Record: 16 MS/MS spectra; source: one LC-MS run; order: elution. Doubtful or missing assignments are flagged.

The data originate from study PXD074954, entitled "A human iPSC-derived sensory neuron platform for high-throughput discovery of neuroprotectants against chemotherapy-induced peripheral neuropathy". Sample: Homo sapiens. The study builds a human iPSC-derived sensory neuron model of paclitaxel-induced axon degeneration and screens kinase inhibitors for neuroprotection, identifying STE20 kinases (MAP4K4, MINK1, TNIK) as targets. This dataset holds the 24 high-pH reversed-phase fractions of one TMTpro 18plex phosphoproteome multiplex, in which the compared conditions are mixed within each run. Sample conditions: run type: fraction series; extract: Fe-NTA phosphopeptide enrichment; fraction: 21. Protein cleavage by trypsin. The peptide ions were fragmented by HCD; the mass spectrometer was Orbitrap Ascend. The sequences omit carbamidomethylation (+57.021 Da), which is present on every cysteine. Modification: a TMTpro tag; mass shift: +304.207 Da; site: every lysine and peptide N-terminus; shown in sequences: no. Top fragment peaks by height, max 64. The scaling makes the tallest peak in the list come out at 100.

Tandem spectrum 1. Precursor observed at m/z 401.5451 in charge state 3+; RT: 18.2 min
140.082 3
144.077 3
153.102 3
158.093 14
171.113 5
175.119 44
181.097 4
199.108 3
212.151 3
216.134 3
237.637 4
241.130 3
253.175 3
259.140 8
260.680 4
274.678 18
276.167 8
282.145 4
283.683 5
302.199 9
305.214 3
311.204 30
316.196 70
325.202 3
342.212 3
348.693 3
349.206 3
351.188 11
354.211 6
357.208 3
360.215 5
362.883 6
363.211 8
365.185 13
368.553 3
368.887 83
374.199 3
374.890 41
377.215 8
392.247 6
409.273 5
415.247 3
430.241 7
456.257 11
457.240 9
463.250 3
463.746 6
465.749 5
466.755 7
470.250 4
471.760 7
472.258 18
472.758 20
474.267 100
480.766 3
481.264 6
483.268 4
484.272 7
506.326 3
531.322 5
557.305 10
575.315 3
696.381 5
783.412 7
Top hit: SRT[+79.9663]PTTR
Probability correct: 99%
Other possibilities: none
PTMs: phosphorylation on T3
Elemental formula: C40[13C]7H85N14[15N]2O18P
Precursor mass error: -0.5 ppm
Annotation:
ion	m/z
y1-NH3	158.093
int(PT-CO)	171.113
y1	175.119
int(PT-H2O)	181.097
int(PT)	199.108
y4++	237.637
y2-NH3	259.140
b2++	274.678
y2	276.167
cleaved tag	305.214
b3-H3PO4++	316.196
y6-H3PO4++	357.208
b3++	365.185
prec-H3PO4+++	368.887
y3	377.215
b1	392.247
b5-H3PO4++	415.247
y4-H2O	456.257
y4-NH3	457.240
y4	474.267
b2-NH3	531.322
y5-H3PO4	557.305

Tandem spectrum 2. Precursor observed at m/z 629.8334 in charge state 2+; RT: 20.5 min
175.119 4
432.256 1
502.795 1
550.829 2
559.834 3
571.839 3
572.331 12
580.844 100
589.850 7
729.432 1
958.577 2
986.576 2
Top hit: RQAS[+79.9663]SAVR
Probability correct: 85%
Other possibilities: none
PTMs: phosphorylation on S4
Elemental formula: C42[13C]7H89N16[15N]2O18P
Precursor mass error: +0.6 ppm
Annotation:
ion	m/z
y1	175.119
y4	432.256
prec-H3PO4++	580.844
b4-H3PO4	729.432
b7-H3PO4	986.576

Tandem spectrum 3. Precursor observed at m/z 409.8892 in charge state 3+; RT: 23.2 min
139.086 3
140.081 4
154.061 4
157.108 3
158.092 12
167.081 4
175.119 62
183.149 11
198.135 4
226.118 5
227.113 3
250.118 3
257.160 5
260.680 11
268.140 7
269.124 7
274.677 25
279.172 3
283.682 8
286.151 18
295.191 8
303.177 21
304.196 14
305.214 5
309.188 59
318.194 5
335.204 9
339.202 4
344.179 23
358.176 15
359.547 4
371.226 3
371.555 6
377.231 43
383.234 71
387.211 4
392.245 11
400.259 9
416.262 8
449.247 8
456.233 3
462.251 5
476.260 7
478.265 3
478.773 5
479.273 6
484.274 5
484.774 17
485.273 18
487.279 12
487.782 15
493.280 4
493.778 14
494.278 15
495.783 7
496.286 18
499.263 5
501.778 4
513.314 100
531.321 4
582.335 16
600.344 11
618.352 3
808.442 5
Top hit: SRS[+79.9663]PIQR
Probability correct: 99%
Other possibilities: none
PTMs: phosphorylation on S3
Elemental formula: C42[13C]7H88N15[15N]2O17P
Precursor mass error: +0.0 ppm
Annotation:
ion	m/z
y1-H2O	157.108
y1-NH3	158.092
y1	175.119
y4++	257.160
b2++	274.677
y2-NH3	286.151
y2	303.177
cleaved tag	305.214
b3-H3PO4++	309.188
int(PIQ)	339.202
b3++	358.176
prec-H3PO4+++	377.231
b1	392.245
y3	416.262
y4-NH3	496.286
y4	513.314
b2-NH3	531.321
y5-H3PO4	582.335

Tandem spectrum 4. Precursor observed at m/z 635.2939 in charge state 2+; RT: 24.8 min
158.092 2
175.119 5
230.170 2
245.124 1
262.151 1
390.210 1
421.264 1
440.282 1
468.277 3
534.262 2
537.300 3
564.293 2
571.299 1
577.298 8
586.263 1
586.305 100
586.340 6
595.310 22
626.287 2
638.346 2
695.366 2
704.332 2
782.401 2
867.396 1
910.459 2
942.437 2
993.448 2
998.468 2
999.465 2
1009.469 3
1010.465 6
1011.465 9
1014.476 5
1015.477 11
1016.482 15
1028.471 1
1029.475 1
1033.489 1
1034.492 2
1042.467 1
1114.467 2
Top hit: YS[+79.9663]TGSQSR
Probability correct: 80%
Other possibilities: YST[+79.9663]GSQSR (prob. 15%)
Same sequence; the site is what is uncertain.
Annotation for the leading candidate:
ion	m/z
y1-NH3	158.092
y1	175.119
y2-NH3	245.124
y2	262.151
y3	390.210
a1	440.282
b1	468.277
y5	534.262
b2-H3PO4	537.300
prec-H3PO4++	586.305
prec-H2O++	626.287
b3-H3PO4	638.346
b4-H3PO4	695.366
y7-H3PO4	704.332
b5-H3PO4	782.401
b6-H3PO4	910.459

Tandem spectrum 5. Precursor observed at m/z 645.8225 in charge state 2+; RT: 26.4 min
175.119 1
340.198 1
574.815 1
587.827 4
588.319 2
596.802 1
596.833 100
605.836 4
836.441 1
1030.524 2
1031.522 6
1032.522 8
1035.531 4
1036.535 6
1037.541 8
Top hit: TQNTSLS[+79.9663]R
Probability correct: 80%
Other possibilities: none
Annotation:
ion	m/z
y1	175.119
prec-H3PO4++	596.833
b5	836.441

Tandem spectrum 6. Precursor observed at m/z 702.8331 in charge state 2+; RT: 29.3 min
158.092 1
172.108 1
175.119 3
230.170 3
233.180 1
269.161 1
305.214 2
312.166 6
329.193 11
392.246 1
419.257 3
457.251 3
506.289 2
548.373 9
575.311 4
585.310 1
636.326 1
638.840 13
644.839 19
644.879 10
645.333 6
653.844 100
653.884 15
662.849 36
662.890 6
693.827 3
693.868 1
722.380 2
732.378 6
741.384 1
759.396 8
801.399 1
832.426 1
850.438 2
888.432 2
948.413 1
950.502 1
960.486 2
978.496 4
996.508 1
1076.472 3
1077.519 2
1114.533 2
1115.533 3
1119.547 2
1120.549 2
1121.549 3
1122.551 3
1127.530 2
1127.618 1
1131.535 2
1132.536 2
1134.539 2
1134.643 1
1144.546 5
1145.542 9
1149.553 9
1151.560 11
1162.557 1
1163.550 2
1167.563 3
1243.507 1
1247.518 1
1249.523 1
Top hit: NSS[+79.9663]FQQPGR
Probability correct: 98%
Other possibilities: none
PTMs: phosphorylation on S3
Elemental formula: C50[13C]7H91N16[15N]2O21P
Precursor mass error: -0.2 ppm
Annotation:
ion	m/z
y1-NH3	158.092
y1	175.119
cleaved tag	305.214
y3-NH3	312.166
y3	329.193
b1	419.257
y4	457.251
b2	506.289
b3-H3PO4	575.311
y5	585.310
prec-H3PO4++	653.844
prec-H2O++	693.827
b4-H3PO4	722.380
y6	732.378
y7-H3PO4	801.399
b5-H3PO4	850.438
y8-H3PO4	888.432
b5	948.413
b6-H3PO4	978.496
b6	1076.472

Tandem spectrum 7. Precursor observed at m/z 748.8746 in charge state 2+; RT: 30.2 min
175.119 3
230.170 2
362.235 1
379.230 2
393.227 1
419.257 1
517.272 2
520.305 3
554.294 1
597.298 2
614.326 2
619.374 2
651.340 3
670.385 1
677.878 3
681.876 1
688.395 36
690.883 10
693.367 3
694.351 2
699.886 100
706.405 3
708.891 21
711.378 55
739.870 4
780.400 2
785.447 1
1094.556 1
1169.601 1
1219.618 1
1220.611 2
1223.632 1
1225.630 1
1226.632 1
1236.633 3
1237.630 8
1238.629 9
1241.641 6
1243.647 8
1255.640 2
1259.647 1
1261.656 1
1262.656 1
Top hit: GGTVS[+79.9663]PPPGTSR
Probability correct: 99%
Other possibilities: none
PTMs: phosphorylation on S5
Elemental formula: C54[13C]7H103N16[15N]2O23P
Precursor mass error: -0.7 ppm
Annotation:
ion	m/z
y1	175.119
b1	362.235
b2	419.257
y5	517.272
b3	520.305
y6-NH3	597.298
y6	614.326
b4	619.374
b5-H3PO4	688.395
y7-H2O	693.367
y7-NH3	694.351
prec-H3PO4++	699.886
y7	711.378
prec-H2O++	739.870
y8-H3PO4	780.400
b6-H3PO4	785.447

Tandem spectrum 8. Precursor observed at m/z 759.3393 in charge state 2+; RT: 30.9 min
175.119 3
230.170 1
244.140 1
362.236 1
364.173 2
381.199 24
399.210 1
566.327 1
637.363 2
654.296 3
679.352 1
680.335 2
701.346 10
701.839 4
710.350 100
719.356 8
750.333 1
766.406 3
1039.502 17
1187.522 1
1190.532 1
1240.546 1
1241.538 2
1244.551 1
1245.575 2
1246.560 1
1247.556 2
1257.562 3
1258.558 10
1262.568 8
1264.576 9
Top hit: GGFAETGDHS[+79.9663]R
Probability correct: 99%
Other possibilities: none
PTMs: phosphorylation on S10
Elemental formula: C54[13C]7H94N17[15N]2O24P
Precursor mass error: +0.5 ppm
Annotation:
ion	m/z
y1	175.119
y2-H3PO4	244.140
b1	362.236
y3-H3PO4	381.199
b3	566.327
b4	637.363
y6-H3PO4	654.296
prec-H3PO4++	710.350
prec-H2O++	750.333
b5	766.406
b8	1039.502
b10-H3PO4	1245.575

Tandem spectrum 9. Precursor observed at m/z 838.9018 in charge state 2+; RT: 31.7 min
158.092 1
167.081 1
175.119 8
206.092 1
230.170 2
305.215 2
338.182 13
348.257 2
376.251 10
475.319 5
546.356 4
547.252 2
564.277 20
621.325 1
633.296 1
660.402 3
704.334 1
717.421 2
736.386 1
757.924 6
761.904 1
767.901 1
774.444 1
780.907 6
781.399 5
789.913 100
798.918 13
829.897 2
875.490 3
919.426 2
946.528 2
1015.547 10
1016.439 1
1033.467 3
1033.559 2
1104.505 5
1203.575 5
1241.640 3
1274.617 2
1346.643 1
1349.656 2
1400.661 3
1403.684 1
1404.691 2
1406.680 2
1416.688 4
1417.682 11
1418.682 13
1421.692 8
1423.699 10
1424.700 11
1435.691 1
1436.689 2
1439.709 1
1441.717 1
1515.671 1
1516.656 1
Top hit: AVANGGTAS[+79.9663]PEYR
Probability correct: 99%
Other possibilities: none
PTMs: phosphorylation on S9
Elemental formula: C62[13C]7H111N18[15N]2O26P
Precursor mass error: -0.1 ppm
Annotation:
ion	m/z
y1-NH3	158.092
y1	175.119
cleaved tag	305.215
y2	338.182
a1	348.257
b1	376.251
b2	475.319
b3	546.356
y4-NH3	547.252
y4	564.277
y5-H3PO4	633.296
b4	660.402
y6-H3PO4	704.334
b5	717.421
b6	774.444
prec-H3PO4++	789.913
prec-H2O++	829.897
b7	875.490
y9-H3PO4	919.426
b8	946.528
b9-H3PO4	1015.547
y10-H3PO4	1033.467
y11-H3PO4	1104.505
y12-H3PO4	1203.575
b11-H3PO4	1241.640

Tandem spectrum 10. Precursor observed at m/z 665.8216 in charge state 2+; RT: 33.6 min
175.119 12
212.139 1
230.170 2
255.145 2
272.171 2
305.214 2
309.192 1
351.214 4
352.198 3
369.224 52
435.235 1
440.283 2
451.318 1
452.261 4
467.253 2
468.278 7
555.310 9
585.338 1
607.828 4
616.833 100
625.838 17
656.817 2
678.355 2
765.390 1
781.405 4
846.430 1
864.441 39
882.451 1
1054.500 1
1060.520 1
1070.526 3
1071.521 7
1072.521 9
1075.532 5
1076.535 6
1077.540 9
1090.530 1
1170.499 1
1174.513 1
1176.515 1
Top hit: YSPET[+79.9663]PPR
Probability correct: 99%
Other possibilities: none
PTMs: phosphorylation on T5
Elemental formula: C50[13C]7H89N12[15N]2O20P
Precursor mass error: -0.3 ppm
Annotation:
ion	m/z
y1	175.119
y2-NH3	255.145
y2	272.171
cleaved tag	305.214
y3-H2O	351.214
y3-NH3	352.198
y3	369.224
a1	440.283
y4-H3PO4	452.261
b1	468.278
b2	555.310
prec-H3PO4++	616.833
prec-H2O++	656.817
y6-H3PO4	678.355
y7-H3PO4	765.390
b4	781.405
b5-H3PO4	864.441

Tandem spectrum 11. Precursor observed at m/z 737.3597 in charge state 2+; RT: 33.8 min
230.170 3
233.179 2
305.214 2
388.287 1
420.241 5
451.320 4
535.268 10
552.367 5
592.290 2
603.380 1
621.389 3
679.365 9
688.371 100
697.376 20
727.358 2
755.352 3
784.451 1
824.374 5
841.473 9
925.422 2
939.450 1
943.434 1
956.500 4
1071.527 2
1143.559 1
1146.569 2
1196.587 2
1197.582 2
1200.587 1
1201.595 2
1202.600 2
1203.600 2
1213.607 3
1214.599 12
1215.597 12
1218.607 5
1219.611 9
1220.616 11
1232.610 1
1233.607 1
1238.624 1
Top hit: DDGYS[+79.9663]TK
Probability correct: 99%
Other possibilities: none
PTMs: phosphorylation on S5
Elemental formula: C48[13C]14H99N10[15N]4O24P
Precursor mass error: +0.2 ppm
Annotation:
ion	m/z
cleaved tag	305.214
b1	420.241
y1	451.320
b2	535.268
y2	552.367
b3	592.290
y3-H3PO4	621.389
prec-H3PO4++	688.371
a4	727.358
b4	755.352
y4-H3PO4	784.451
b5-H3PO4	824.374
y5-H3PO4	841.473
b6-H3PO4	925.422
y5	939.450
y6-H3PO4	956.500

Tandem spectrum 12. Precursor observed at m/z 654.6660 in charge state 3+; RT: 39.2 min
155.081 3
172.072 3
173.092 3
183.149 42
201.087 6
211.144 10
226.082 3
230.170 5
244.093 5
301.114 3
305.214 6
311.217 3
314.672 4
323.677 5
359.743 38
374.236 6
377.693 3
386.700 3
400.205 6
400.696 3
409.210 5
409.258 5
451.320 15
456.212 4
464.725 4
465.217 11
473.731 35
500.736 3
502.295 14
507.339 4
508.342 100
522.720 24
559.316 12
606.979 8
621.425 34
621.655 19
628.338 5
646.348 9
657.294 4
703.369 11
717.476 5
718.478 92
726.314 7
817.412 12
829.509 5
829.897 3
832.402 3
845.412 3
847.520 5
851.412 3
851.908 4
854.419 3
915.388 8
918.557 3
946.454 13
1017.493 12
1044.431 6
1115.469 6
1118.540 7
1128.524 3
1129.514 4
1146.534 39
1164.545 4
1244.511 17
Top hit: S[+79.9663]QGSGNEAEPLGK
Probability correct: 99%
Other possibilities: none
PTMs: phosphorylation on S1
Elemental formula: C67[13C]14H135N18[15N]4O31P
Precursor mass error: +0.5 ppm
Annotation:
ion	m/z
int(GN)	172.072
int(EA-CO)	173.092
int(PL-CO)	183.149
int(EA)	201.087
int(PL)	211.144
int(NE-H2O)	226.082
int(NE)	244.093
int(GNE)	301.114
cleaved tag	305.214
y3++	311.217
y4++	359.743
y1	451.320
b2-H3PO4	502.295
y2	508.342
b3-H3PO4	559.316
y3	621.425
b4-H3PO4	646.348
b3	657.294
b5-H3PO4	703.369
y4	718.478
b4-H2O	726.314
b6-H3PO4	817.412
y5-H2O	829.509
y5	847.520
b6	915.388
y6	918.557
b7-H3PO4	946.454
b8-H3PO4	1017.493
b7	1044.431
b8	1115.469
b9-H3PO4	1146.534
b9	1244.511

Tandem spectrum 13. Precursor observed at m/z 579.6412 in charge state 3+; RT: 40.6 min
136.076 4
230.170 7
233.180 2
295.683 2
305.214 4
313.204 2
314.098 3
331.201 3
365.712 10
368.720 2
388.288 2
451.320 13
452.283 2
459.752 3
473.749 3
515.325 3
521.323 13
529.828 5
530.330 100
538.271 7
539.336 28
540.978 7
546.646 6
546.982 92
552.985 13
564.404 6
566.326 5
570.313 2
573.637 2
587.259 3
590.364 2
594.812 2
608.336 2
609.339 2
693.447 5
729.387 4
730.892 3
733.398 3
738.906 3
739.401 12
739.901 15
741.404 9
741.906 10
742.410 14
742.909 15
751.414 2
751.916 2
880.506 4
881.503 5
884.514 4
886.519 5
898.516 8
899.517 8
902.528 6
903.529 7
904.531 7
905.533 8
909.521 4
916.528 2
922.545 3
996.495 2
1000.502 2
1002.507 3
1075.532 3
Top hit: REAS[+79.9663]SEELK
Probability correct: 99%
Other possibilities: none
PTMs: phosphorylation on S4
Elemental formula: C58[13C]14H124N15[15N]4O27P
Precursor mass error: +0.9 ppm
Annotation:
ion	m/z
b2++	295.683
cleaved tag	305.214
b3++	331.201
b4-H3PO4++	365.712
y1	451.320
b6-H3PO4++	473.749
b7-H3PO4++	538.271
prec-H3PO4+++	546.982
y2	564.404
prec-H2O+++	573.637
b7++	587.259
b2	590.364
b8-H3PO4++	594.812
y3	693.447
y5	909.521
b7-H3PO4	1075.532

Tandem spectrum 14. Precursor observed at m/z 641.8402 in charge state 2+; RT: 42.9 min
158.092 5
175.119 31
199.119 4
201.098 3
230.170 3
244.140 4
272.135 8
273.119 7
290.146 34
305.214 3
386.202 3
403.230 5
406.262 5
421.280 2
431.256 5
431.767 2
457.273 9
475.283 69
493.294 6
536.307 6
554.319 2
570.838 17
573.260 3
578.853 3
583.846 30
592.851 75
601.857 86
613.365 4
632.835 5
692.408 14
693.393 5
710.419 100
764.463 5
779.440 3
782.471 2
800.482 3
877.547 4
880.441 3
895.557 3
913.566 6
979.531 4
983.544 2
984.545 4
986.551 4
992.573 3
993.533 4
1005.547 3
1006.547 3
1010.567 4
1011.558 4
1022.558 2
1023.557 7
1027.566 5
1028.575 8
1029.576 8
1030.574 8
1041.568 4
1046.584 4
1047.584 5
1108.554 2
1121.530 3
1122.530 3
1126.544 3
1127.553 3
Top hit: TS[+79.9663]PPLLDR
Probability correct: 99%
Other possibilities: none
PTMs: phosphorylation on S2
Elemental formula: C47[13C]7H93N12[15N]2O19P
Precursor mass error: +0.3 ppm
Annotation:
ion	m/z
y1-NH3	158.092
y1	175.119
y2-H2O	272.135
y2-NH3	273.119
y2	290.146
cleaved tag	305.214
y3-NH3	386.202
y3	403.230
b1	406.262
int(PPLL)	421.280
b2-H3PO4	475.283
int(PPLLD)	536.307
b2	573.260
prec-H3PO4++	592.851
y5	613.365
prec-H2O++	632.835
y6-H2O	692.408
y6-NH3	693.393
y6	710.419
y7-H3PO4	779.440
b5-H3PO4	782.471
b5	880.441
b6-H3PO4	895.557
b6	993.533
b7	1108.554

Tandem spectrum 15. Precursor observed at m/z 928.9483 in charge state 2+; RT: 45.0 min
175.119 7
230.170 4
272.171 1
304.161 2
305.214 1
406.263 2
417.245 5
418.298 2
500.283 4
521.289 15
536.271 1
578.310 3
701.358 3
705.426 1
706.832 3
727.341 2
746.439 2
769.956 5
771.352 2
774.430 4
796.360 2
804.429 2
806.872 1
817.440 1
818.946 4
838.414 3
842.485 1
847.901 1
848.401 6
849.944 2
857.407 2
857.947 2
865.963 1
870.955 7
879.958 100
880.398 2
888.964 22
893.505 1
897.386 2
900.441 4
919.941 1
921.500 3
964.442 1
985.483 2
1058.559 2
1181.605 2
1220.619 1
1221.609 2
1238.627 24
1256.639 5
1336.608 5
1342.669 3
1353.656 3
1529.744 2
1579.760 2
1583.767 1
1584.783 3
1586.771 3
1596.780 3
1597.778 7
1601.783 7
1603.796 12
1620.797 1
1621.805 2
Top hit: TDGPVFHSNT[+79.9663]LER
Probability correct: 85%
Other possibilities: TDGPVFHS[+79.9663]NTLER (prob. 10%)
Same sequence; the site is what is uncertain.
PTMs: phosphorylation on T10
Elemental formula: C71[13C]7H123N20[15N]2O28P
Precursor mass error: +1.6 ppm
Annotation for the leading candidate:
ion	m/z
y1	175.119
y2	304.161
cleaved tag	305.214
b1	406.263
y3	417.245
y4-H3PO4	500.283
b2	521.289
b3	578.310
y6-H3PO4	701.358
a5	746.439
b5	774.430
y7-H3PO4	838.414
prec-H3PO4++	879.958
a6	893.505
prec-H2O++	919.941
b6	921.500
y8-H3PO4	985.483
b7	1058.559
y10-H3PO4	1181.605
y11-H3PO4	1238.627
y11	1336.608
b10-H3PO4	1342.669
y12-H3PO4	1353.656
b12-H3PO4	1584.783

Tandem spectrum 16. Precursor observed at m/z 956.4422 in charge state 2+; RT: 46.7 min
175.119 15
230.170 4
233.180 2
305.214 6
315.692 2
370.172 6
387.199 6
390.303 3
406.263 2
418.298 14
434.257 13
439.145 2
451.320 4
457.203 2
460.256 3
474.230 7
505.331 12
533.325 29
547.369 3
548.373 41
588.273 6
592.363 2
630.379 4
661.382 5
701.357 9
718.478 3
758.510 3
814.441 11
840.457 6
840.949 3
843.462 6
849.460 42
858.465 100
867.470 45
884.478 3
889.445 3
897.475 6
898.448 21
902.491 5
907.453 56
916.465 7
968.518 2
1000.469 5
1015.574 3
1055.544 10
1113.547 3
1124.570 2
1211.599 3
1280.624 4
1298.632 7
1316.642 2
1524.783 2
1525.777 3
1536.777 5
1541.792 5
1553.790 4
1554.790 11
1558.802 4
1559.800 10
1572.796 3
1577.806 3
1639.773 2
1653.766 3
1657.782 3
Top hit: LSSS[+79.9663]SAT[+79.9663]LLNSPDR
Probability correct: 85%
Other possibilities: LSSS[+79.9663]S[+79.9663]ATLLNSPDR (prob. 5%)
Same sequence; the site is what is uncertain.
PTMs: phosphorylation on S4 and phosphorylation on T7
Elemental formula: C67[13C]7H129N19[15N]2O33P2
Precursor mass error: -0.7 ppm
Annotation for the leading candidate:
ion	m/z
y1	175.119
cleaved tag	305.214
y3-NH3	370.172
y3	387.199
a1	390.303
b1	418.298
y4-NH3	457.203
y4	474.230
b2	505.331
y5	588.273
b3	592.363
b4-H3PO4	661.382
y6	701.357
y7	814.441
y8-H3PO4	897.475
prec-H3PO4++	907.453
y9-H3PO4	968.518
b7-H3PO4	1000.469
y10-H3PO4	1055.544
b8-H3PO4	1113.547